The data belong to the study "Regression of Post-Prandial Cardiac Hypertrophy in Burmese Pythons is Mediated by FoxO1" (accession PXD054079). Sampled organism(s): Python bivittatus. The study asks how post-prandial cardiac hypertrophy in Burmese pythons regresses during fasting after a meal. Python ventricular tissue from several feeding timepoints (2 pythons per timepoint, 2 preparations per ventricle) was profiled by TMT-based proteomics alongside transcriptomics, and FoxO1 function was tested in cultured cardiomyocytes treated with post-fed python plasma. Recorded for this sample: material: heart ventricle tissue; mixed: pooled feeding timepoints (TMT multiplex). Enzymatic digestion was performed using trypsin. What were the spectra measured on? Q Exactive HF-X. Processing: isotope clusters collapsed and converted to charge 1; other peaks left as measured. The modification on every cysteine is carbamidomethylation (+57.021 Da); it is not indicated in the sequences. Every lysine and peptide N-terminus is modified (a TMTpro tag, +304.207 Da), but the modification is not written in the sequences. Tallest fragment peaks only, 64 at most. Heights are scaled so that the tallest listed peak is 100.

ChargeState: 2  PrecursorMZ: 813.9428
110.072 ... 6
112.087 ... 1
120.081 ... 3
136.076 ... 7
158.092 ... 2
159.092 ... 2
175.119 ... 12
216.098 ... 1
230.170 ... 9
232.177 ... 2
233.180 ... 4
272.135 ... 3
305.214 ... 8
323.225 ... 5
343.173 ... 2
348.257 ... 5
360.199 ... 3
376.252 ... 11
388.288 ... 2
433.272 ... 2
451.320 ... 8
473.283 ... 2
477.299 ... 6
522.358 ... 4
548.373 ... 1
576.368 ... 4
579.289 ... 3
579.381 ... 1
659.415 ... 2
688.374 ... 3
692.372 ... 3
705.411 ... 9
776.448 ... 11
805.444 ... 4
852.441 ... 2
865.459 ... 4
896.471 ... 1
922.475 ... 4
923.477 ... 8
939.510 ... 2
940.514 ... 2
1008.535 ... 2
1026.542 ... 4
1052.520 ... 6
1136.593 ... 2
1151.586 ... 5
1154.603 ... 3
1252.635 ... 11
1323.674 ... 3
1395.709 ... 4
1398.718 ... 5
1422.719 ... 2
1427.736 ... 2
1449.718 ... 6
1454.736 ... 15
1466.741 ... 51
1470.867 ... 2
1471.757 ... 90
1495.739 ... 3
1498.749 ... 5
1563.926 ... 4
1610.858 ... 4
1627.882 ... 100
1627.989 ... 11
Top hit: ATVEAYSQIANR
Estimated confidence: 0.99
Chemical formula: C64[13C]7H116N18[15N]2O23; Precursor error: +0.8 ppm; Share of listed intensity explained: 21%; Cleavages seen: 10 of 11; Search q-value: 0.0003; Organism: Python bivittatus
Peak identities:
110.072 ... 6 ?
112.087 ... 1 immonium R-NH3
120.081 ... 3 ?
136.076 ... 7 immonium Y
158.092 ... 2 y1-NH3
159.092 ... 2 ?
175.119 ... 12 y1
216.098 ... 1 ?
230.170 ... 9 ?
232.177 ... 2 ?
233.180 ... 4 ?
272.135 ... 3 y2-NH3
305.214 ... 8 whole tag
323.225 ... 5 ?
343.173 ... 2 y3-NH3
348.257 ... 5 a1
360.199 ... 3 y3
376.252 ... 11 b1
388.288 ... 2 ?
433.272 ... 2 ?
451.320 ... 8 ?
473.283 ... 2 y4
477.299 ... 6 b2
522.358 ... 4 ?
548.373 ... 1 a3
576.368 ... 4 b3
579.289 ... 3 ?
579.381 ... 1 ?
659.415 ... 2 ?
688.374 ... 3 y6
692.372 ... 3 ?
705.411 ... 9 b4
776.448 ... 11 b5
805.444 ... 4 ?
852.441 ... 2 ?
865.459 ... 4 ?
896.471 ... 1 ?
922.475 ... 4 y8
923.477 ... 8 ?
939.510 ... 2 b6
940.514 ... 2 ?
1008.535 ... 2 b7-H2O
1026.542 ... 4 b7
1052.520 ... 6 ?
1136.593 ... 2 b8-H2O
1151.586 ... 5 ?
1154.603 ... 3 b8
1252.635 ... 11 ?
1323.674 ... 3 ?
1395.709 ... 4 ?
1398.718 ... 5 ?
1422.719 ... 2 ?
1427.736 ... 2 ?
1449.718 ... 6 ?
1454.736 ... 15 ?
1466.741 ... 51 ?
1470.867 ... 2 ?
1471.757 ... 90 ?
1495.739 ... 3 ?
1498.749 ... 5 ?
1563.926 ... 4 ?
1610.858 ... 4 ?
1627.882 ... 100 ?
1627.989 ... 11 ?